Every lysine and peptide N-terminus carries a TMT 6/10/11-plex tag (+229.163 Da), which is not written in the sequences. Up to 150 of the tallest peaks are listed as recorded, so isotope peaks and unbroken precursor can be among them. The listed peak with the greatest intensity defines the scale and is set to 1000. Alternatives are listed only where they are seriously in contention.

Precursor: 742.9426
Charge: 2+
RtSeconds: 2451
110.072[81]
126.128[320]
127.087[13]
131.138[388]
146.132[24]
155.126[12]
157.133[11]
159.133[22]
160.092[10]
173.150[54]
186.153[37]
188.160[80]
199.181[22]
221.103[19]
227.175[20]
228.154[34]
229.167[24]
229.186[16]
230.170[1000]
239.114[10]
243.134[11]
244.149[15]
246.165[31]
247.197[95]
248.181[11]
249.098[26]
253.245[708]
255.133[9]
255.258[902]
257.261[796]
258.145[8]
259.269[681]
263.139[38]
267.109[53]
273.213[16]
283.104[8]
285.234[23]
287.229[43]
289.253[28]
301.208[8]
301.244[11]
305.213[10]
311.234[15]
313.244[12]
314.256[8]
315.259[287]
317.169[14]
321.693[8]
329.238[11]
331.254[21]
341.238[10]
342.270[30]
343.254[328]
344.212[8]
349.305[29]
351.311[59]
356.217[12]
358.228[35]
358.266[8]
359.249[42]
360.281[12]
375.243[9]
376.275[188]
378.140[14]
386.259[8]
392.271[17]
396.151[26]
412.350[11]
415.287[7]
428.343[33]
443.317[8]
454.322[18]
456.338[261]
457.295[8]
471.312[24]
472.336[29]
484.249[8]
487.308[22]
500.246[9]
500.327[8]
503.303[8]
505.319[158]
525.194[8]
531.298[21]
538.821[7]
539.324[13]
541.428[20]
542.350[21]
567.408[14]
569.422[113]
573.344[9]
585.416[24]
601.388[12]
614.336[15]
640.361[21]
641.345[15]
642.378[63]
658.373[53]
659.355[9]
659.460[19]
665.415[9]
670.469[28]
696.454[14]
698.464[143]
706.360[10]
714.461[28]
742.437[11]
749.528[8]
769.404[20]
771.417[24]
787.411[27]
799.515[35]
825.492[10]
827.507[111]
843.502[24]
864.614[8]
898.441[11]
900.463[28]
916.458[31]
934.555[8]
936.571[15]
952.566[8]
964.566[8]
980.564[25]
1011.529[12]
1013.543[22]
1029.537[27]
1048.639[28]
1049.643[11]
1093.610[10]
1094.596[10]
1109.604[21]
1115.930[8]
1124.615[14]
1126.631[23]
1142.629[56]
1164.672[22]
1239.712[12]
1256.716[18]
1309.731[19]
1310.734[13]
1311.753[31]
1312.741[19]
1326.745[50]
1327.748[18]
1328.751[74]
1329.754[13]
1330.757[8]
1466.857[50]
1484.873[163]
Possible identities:
1) ILLEEH[Oxidation]EK (0.75)
Observed mass: 1483.871 Da
Fragment annotation:
110.072 → imm. H
126.128 → reporter
131.138 → reporter
230.170 → tag ion
315.259 → a1
343.254 → b1
356.217 → LLE internal
358.266 → y1-H2O
359.249 → y1-NH3
376.275 → y1
428.343 → a2
456.338 → b2
487.308 → y2-H2O
505.319 → y2
541.428 → a3
569.422 → b3
640.361 → y3-H2O
641.345 → y3-NH3
658.373 → y3
670.469 → a4
698.464 → b4
769.404 → y4-H2O
787.411 → y4
799.515 → a5
827.507 → b5
898.441 → y5-H2O
916.458 → y5
952.566 → a6
980.564 → b6
1011.529 → y6-H2O
1029.537 → y6
1109.604 → b7
1124.615 → y7-H2O
1142.629 → y7
1484.873 → precursor

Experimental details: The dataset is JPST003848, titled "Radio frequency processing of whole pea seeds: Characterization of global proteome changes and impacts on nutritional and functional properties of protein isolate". Sample from Lathyrus oleraceus subsp. oleraceus. Sample details: material: seed protein isolate. Proteolysis was carried out with trypsin. For these measurements the instrument was Q Exactive.